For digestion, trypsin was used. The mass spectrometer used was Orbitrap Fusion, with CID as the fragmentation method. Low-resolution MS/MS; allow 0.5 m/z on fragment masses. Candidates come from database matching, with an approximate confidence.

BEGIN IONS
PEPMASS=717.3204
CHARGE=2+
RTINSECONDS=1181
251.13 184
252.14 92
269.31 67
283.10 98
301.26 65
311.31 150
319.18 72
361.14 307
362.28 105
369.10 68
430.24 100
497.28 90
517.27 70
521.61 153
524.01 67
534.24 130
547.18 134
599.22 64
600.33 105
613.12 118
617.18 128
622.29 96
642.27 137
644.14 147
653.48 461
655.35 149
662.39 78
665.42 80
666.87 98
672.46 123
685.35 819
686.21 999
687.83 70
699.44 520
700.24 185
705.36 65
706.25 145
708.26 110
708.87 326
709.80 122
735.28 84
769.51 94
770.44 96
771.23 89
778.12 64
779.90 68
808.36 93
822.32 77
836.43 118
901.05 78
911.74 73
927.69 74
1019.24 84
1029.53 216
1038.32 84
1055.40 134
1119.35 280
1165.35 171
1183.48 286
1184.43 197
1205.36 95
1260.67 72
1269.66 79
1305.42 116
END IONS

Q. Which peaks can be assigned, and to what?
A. 534.24 (y(5)); 665.42 (y(6) +M); 1055.40 (y(9) +QM(ox)D); 1183.48 (y(10) +Q); 251.13 (b(2) +HL); 1029.53 (b(8)); 301.26 (y(3)-NH3); 517.27 (y(5)-NH3); 361.14 (b(3)-H2O); 708.26 (precursor-H2O++); 362.28 (b(3)-H2O M+1); 1184.43 (y(10) M+1)

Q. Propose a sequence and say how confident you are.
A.
1. HLQQM(ox)DMESNGK - fairly confident, 90%
2. HLQQMDM(ox)ESNGK - doubtful, 5%
The doubt is over which residue is modified.

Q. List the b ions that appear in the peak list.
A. b2 and b8.